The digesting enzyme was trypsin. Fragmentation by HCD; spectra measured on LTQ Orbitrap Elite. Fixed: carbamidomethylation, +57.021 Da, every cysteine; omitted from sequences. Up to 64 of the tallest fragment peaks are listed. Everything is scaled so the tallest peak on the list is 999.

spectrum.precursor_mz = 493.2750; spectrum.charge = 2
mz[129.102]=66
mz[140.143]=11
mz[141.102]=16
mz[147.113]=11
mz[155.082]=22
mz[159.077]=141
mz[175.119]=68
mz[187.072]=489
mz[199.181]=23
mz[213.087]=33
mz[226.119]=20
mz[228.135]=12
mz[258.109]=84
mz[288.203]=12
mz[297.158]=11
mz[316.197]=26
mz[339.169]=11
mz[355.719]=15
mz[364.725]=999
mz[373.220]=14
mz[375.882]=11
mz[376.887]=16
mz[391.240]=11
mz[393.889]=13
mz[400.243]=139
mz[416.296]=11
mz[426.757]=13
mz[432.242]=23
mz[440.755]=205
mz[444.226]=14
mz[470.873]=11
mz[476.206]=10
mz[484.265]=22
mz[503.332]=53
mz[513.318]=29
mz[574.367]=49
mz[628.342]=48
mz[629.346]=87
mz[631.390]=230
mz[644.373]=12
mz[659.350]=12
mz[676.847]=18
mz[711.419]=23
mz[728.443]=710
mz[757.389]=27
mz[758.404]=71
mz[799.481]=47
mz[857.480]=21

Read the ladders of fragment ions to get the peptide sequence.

In neutral form, the 2+ precursor at m/z 493.2750 has a mass of 984.535 Da.

y series, reading in from the C-terminus, initial value water plus a proton (19.018):
y1 175.119: +156.101 = R
y2 288.203: +113.084 = L/I
y3 416.296: +128.093 = K
y4 503.332: +87.036 = S
y5 574.367: +71.035 = A
y6 631.390: +57.023 = G
y7 728.443: +97.053 = P
y8 799.481: +71.038 = A
Intact peptide (MH+) less the final y ion: 186.06 = tentatively W, or A + D, or E + G, order unknown

From the N-terminus, the b series, with one proton (1.007) as its origin:
b(n) 187.072: +186.065 = tentatively W, or A + D, or E + G, order unknown
b(n) 258.109: +71.037 = A

These steps get as far as [186.065]APGASKLR, leaving the gaps open. L stands for leucine or isoleucine, which have the same mass.

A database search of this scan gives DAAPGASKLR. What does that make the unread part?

186.065 Da is DA, whose residues add up to 186.064.
Peptide mass: 984.535 Da (calculated).

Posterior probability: 0.99
Peak labels: 175.119 is y(1), 288.203 is y(2), 416.296 is y(3), 503.332 is y(4), 574.367 is y(5), 631.390 is y(6), 316.197 is y(6)²⁺, 728.443 is y(7), 364.725 is y(7)²⁺, 799.481 is y(8), 400.243 is y(8)²⁺, 187.072 is b(2), 258.109 is b(3), 711.419 is y(7)-NH3, 355.719 is y(7)-H2O²⁺, 391.240 is y(8)-H2O²⁺, 426.757 is y(9)-H2O²⁺, 159.077 is a(2), 155.082 is int. PG, 226.119 is int. APG, 297.158 is int. AAPG